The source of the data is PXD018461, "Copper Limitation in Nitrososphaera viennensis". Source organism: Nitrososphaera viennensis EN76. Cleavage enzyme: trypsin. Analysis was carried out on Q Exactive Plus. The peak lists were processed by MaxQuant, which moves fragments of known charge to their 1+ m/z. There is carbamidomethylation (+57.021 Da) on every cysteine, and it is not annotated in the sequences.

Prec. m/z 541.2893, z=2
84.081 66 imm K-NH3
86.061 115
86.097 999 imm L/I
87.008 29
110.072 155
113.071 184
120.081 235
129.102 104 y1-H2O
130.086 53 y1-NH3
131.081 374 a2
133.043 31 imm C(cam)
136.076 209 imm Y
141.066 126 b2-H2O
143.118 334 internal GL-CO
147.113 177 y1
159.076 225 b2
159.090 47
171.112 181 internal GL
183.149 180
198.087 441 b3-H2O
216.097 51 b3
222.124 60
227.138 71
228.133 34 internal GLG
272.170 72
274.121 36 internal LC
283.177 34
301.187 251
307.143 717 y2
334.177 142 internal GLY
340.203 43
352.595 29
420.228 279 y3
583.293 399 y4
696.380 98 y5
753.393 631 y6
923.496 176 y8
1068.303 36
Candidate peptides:
  GTGLGLYLCK	very high
Modifications: only the fixed ones
Theoretical neutral mass: 1080.5638 Da
Precursor error: +0.3 ppm
Share of listed intensity explained: 79%
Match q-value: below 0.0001
Measured neutral mass: 1080.564 Da
Order taken from the database: G1-T2